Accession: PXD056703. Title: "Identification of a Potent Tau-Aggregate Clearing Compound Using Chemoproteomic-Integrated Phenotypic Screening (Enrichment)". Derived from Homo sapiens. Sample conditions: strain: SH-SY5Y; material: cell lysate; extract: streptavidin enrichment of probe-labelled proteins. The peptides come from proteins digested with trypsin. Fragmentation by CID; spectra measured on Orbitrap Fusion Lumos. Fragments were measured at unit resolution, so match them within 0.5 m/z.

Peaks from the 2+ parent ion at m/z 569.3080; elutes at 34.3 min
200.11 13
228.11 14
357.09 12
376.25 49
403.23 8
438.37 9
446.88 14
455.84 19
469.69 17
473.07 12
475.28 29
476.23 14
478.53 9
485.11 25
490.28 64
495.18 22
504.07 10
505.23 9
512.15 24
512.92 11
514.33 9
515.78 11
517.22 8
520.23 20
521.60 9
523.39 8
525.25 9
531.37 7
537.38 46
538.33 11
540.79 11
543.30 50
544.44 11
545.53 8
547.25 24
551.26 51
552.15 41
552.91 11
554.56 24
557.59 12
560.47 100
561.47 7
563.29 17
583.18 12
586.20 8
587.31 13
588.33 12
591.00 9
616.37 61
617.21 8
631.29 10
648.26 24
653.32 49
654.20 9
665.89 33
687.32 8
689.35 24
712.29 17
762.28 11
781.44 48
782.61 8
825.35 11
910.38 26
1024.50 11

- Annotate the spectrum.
  376.25: y1
490.28: y2
653.32: y3
781.44: y4
910.38: y5
455.84: y5^2
228.11: b2
357.09: b3
485.11: b4
648.26: b5
762.28: b6
631.29: b5-NH3
200.11: a2
560.47: precursor-H2O^2
654.20: y3+i
782.61: y4+i

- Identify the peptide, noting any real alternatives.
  {"NLEQYNK(+229.16)": "high"}

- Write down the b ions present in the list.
  b2, b3, b4, b5 and b6.

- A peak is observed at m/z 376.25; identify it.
  The ion observed at m/z 376.25 is y1. It represents the last residue (K), charge 1+.

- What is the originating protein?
  Structural maintenance of chromosomes protein 3 (SMC3, Q9UQE7), residues 430 to 436.

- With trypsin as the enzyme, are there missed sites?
  No, none.